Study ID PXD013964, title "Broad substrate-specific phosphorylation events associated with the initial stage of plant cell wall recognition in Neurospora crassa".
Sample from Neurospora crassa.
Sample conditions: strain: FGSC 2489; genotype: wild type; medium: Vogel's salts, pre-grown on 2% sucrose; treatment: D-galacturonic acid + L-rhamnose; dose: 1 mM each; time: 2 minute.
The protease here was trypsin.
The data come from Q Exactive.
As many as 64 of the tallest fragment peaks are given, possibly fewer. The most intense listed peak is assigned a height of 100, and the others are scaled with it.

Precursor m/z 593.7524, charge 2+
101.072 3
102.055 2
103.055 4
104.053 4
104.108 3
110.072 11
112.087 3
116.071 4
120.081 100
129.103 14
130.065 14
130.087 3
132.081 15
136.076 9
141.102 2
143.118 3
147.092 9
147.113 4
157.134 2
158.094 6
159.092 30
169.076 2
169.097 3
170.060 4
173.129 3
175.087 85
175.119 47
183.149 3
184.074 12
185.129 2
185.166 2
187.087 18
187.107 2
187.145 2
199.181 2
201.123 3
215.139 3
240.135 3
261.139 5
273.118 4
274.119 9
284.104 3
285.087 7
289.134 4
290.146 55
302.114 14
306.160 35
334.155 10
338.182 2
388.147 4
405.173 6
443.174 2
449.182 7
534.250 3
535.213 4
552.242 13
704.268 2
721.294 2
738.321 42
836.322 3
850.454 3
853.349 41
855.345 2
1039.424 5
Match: FWDWFDDR 0.99
Elemental formula: C58H67N13O15 | Calculated mass: 1185.4880 Da | Residues whose order the peaks leave open: none
Assigned peaks:
mz,ion
112.087,imm. R-NH3
120.081,imm. F
158.094,y(1)-NH3
159.092,imm. W
175.119,y(1)
273.118,y(2)-NH3
274.119,int WD-CO
290.146,y(2)
302.114,int WD
306.160,a(2)
334.155,b(2)
388.147,y(3)-NH3
405.173,y(3)
449.182,b(3)
535.213,y(4)-NH3
552.242,y(4)
721.294,y(5)-NH3
738.321,y(5)
836.322,y(6)-NH3
853.349,y(6)
1039.424,y(7)